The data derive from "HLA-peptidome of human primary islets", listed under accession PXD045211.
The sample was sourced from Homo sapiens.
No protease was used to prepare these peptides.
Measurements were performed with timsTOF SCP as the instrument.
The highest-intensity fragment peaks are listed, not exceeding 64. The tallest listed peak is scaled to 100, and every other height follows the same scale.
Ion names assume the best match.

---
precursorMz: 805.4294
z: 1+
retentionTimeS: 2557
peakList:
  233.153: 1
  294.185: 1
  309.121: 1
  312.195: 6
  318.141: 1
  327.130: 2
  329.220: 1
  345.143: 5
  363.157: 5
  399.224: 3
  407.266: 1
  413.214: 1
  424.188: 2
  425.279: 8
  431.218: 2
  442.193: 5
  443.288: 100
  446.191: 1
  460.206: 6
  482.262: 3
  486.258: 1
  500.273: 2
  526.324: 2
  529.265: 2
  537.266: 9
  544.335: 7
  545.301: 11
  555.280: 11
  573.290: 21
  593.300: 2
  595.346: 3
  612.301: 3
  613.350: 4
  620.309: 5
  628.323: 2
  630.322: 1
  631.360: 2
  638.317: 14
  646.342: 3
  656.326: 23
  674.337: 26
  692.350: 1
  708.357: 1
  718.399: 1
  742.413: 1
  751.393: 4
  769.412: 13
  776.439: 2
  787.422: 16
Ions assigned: 233.153 -> y2+ | 443.288 -> y4+ | 544.335 -> y5+ | 631.360 -> y6+ | 718.399 -> y7+ | 363.157 -> b4+ | 460.206 -> b5+ | 573.290 -> b6+ | 674.337 -> b7+ | 425.279 -> y4-H2O+ | 526.324 -> y5-H2O+ | 613.350 -> y6-H2O+ | 345.143 -> b4-H2O+ | 442.193 -> b5-H2O+ | 555.280 -> b6-H2O+ | 656.326 -> b7-H2O+ | 545.301 -> a6+ | 646.342 -> a7+ | 787.422 -> precursor-H2O+ | 294.185 -> internal-TPL-H2O | 312.195 -> internal-TPL | 399.224 -> internal-STPL
Best match: SSSTPLTL (near certain)
Molecular formula: C34H60N8O14; Theoretical neutral mass: 804.4229 Da; Error: -1.0 ppm; Explained intensity: 77%; Cleavages seen: 7 of 7; From protein: Tandem C2 domains nuclear protein (TC2N, Q8N9U0); Neutral mass: 804.422 Da; Stretches of unproven order: none